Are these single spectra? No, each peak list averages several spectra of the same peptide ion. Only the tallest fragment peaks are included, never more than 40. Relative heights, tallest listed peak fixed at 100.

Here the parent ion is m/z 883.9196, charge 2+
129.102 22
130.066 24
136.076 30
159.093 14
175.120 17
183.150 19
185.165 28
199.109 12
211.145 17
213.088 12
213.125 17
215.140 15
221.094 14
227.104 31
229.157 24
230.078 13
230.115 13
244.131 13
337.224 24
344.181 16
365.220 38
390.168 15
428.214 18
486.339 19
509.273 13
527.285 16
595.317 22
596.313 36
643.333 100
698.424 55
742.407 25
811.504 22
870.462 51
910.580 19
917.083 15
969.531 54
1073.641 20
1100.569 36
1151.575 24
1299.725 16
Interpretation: GYI(diox)DWMVQVPWNAR [99%]
PTMs: dioxidation on I3 | Elemental formula: C81H115N21O22S | Calculated monoisotopic mass: 1765.8246 Da | Backbone bonds with an ion: 7 of 13 | Source protein: Lon protease (lon, P0A9M0) | Residues: 293-306 | Protein's organism: Escherichia coli | Stretches of unproven order: G1-Y2, I3-W5, P10-A13
Identified fragments:
  136.076 Imm-Y
  159.093 Imm-W
  175.120 y1
  221.094 b2
  643.333 y5
  742.407 y6
  870.462 y7
  969.531 y8
  1100.569 y9

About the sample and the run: Derived from Escherichia coli. The peptide ions were fragmented by HCD.